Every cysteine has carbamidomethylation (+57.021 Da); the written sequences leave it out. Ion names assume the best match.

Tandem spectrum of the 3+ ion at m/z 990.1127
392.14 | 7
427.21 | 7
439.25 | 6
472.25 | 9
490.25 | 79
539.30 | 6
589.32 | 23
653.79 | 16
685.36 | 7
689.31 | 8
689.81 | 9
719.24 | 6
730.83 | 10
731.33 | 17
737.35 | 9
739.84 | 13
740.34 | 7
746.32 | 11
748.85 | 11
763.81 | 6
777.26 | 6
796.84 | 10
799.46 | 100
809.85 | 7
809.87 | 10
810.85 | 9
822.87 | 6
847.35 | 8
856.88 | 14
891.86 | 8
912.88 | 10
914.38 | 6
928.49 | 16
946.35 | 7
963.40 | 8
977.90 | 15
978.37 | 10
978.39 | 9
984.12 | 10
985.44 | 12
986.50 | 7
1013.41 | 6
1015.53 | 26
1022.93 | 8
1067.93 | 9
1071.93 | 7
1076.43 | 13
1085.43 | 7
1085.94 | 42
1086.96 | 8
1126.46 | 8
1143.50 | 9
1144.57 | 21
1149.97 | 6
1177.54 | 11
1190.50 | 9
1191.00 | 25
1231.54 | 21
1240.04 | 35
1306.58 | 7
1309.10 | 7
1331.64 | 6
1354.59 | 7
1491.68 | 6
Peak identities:
799.46 → y7+
490.25 → y4+
1240.04 → b22++
1015.53 → y9+
589.32 → y5+
1144.57 → y10+
731.33 → b13-H2O++ isotope
653.79 → b11++
928.49 → y8+
1076.43 → b19-H2O++
739.84 → b13++
1177.54 → b10+
730.83 → b13-H2O++
984.12 → precursor-H2O+++
912.88 → b16++
689.81 → b12++ isotope
810.85 → b14-H2O++
472.25 → y4-H2O+
1190.50 → b21++
689.31 → b12++
427.21 → int. SEPL
685.36 → b6+
1306.58 → b11+
392.14 → int. FDE
1085.43 → b19++
1354.59 → b24++
822.87 → y15-H2O++
439.25 → int. EPLV
Leading candidate: SISHIFTFDEEATCADESEPLVQTNK 90%
Mods: only the fixed ones
Formula: C127H194N32O48S
Monoisotopic mass: 2967.3444 Da
Bonds covered: 12 of 25
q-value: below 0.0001

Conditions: Experimental condition: organism: Macaca fascicularis; material: sperm. Protease: trypsin. Which instrument? timsTOF Pro.